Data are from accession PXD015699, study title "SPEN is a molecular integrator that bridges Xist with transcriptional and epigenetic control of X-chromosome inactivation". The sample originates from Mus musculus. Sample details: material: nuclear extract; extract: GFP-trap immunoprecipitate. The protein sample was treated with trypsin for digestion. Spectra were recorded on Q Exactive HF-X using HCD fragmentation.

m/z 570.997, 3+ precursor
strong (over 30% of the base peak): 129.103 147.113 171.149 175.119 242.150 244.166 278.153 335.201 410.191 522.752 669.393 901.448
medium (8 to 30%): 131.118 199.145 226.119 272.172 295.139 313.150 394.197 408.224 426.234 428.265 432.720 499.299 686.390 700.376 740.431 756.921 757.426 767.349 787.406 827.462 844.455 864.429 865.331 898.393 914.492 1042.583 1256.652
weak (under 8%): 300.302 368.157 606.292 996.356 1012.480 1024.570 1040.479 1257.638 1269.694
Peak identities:
* 147.113 = y1
* 244.166 = y2
* 669.393 = y6
* 335.201 = y6++
* 740.431 = y7
* 827.462 = y8
* 914.492 = y9
* 1256.652 = y13
* 756.921 = y15++
* 199.145 = b2
* 1042.583 = b11
* 129.103 = y1-H2O
* 1024.570 = b11-H2O
* 171.149 = a2
* 295.139 = PQS-H2O internal
* 313.150 = PQS internal
* 426.234 = PQSI internal
* 757.426 = y15++ isotope
Rank 1: VVKKPASSSSAPQSIPK
Match confidence: secure
Runners-up: none
Formula: C75H131N21O24
Backbone bonds with an ion: 8 of 16
Order not fixed by the main ion series: P5-S8, P12-I15
Probable second peptide in the scan: LQNSNSAGVPR (2+), giving y1 175.119, b2 242.150, y2 272.172, y4 428.265, y5 499.299, y7 700.376, y8 787.406, y9 901.448